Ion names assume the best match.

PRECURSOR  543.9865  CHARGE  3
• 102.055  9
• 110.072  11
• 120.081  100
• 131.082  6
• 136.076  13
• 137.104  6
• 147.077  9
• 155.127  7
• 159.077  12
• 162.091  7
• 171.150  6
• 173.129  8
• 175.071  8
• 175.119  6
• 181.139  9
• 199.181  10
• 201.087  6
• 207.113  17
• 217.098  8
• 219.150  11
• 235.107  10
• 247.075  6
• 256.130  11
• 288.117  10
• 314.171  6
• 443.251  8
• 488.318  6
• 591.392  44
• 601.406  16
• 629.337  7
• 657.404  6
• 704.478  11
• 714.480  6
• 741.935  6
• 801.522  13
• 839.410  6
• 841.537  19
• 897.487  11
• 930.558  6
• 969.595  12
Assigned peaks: 102.06 immonium E, 110.07 immonium H, 120.08 immonium F, 131.08 int SA-CO, 159.08 int SA, 181.14 y1, 201.09 int AE, 207.11 a2, 217.10 b2-H2O, 235.11 b2, 288.12 int SAE, 314.17 int AEL, 591.39 y5, 704.48 y6, 741.94 y13^2+, 841.54 y7, 969.60 y8
Rank 1: FSAELIQHIPLSLR(+6.02)
Certainty: 0.99
Modified residues: a heavy SILAC label on R14
Calculated mass: 1628.9346 Da
Cleavages seen: 7 of 13
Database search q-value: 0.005
Source protein: ATP-dependent RNA helicase SUPV3L1, mitochondrial (SUPV3L1, Q8IYB8)
Location: 556-569
Organism: Homo sapiens
Precursor neutral mass: 1628.938 Da

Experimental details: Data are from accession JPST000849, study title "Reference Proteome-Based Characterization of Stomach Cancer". The sample is from Homo sapiens. Experimental condition: strain: SNU-1; material: cells; health: stomach cancer; fraction: fraction 7. The proteins underwent trypsin digestion. Fragmentation by HCD; spectra measured on Q Exactive.